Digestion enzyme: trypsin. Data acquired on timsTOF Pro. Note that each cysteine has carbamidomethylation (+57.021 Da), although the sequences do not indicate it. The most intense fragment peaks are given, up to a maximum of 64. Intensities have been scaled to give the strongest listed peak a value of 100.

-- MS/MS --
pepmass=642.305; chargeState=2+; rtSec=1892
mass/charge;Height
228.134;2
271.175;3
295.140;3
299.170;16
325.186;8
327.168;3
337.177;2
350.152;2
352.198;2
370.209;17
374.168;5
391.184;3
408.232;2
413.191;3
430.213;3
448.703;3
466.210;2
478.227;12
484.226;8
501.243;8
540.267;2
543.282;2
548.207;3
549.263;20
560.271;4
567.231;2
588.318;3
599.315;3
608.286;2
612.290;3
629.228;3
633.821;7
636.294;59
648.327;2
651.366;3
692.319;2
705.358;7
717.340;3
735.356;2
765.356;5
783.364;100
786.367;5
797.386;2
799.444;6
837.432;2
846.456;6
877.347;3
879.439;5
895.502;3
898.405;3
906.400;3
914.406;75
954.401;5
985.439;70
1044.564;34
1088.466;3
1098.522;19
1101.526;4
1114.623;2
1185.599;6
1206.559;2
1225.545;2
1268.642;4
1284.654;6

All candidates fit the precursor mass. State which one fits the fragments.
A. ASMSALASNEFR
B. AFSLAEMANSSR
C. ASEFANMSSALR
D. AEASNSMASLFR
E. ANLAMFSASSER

Candidate E.

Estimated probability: 99%
Fragment ions: 228.134 -> int. NL; 271.175 -> a3; 299.170 -> b3; 350.152 -> int. AMF; 352.198 -> b4-18; 370.209 -> b4; 374.168 -> y3-17; 430.213 -> int. NLAM; 448.703 -> y8-18^2+; 478.227 -> y4; 484.226 -> b5-17; 501.243 -> b5; 549.263 -> y5; 636.294 -> y6; 648.327 -> b6; 717.340 -> b7-18; 735.356 -> b7; 765.356 -> y7-18; 783.364 -> y7; 914.406 -> y8; 985.439 -> y9; 1098.522 -> y10